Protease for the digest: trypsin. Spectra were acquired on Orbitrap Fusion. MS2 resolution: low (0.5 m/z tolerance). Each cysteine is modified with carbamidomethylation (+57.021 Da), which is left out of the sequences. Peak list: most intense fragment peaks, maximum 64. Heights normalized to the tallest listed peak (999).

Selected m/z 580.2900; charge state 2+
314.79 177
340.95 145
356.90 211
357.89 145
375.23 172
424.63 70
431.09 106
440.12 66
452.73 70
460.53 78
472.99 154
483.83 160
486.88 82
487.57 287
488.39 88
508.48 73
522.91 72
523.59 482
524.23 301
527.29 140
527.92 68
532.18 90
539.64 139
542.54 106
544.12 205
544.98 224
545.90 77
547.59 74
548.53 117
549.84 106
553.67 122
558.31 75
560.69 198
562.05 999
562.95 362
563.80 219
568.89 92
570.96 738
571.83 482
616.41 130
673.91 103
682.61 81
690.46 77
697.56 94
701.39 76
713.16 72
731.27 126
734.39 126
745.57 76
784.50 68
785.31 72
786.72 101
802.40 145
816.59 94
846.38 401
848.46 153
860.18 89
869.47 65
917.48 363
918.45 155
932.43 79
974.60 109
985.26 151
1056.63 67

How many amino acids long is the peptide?
11 residues in total.

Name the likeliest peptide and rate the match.
  NGADGELQTVR, 99%

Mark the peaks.
ion	m/z
b4-NH3	340.95
y3	375.23
y10 2+	523.59
b6	544.12
prec-H2O 2+	570.96
y5	616.41
y6	745.57
y7-H2O	784.50
b8	785.31
y7	802.40
b9-NH3	869.47
y8	917.48
y8 isotope	918.45
b10	985.26

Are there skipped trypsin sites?
There are none.

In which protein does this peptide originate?
Uncharacterized protein (KP509_16G049100, A0A8T2SYN6), residues 149 to 159.

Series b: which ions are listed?
b6, b8 and b10.